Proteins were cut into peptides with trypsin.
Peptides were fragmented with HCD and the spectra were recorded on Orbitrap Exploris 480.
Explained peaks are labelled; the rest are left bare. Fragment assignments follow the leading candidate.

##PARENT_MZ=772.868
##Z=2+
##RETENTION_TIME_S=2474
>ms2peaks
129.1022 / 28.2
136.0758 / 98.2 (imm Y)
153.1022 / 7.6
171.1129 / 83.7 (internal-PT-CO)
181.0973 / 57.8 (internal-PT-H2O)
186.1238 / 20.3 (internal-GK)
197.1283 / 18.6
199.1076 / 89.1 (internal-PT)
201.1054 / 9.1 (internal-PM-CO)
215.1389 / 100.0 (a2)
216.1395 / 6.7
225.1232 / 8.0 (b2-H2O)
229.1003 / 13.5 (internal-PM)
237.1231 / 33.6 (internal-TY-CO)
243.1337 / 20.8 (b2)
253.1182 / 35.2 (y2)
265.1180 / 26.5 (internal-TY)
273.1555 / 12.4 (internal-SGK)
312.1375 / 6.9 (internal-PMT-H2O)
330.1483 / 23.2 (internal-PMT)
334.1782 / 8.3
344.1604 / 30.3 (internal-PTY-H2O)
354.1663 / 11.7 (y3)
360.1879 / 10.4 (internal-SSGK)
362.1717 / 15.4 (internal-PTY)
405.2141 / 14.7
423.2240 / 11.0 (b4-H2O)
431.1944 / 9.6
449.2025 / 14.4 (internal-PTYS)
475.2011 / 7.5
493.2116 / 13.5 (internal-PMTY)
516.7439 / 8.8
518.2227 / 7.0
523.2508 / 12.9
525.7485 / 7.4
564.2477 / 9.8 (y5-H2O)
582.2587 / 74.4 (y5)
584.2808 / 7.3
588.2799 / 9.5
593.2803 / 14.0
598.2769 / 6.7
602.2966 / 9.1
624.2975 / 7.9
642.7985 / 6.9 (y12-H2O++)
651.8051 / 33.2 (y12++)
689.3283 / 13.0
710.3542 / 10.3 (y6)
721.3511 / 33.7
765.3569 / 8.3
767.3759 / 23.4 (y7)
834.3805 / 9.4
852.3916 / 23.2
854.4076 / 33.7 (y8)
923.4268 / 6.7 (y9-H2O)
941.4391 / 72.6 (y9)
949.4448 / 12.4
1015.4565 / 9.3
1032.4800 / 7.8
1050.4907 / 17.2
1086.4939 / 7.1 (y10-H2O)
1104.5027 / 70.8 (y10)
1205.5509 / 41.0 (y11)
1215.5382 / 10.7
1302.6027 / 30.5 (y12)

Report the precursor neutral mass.
1543.721 Da, the result of (m/z minus 1.00728) times 2.

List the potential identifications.
  ELPTYSSGKPMTYA: 99%

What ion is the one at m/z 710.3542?
The ion observed at m/z 710.3542 is y6. It represents the last 6 residues (KPMTYA), charge 1+.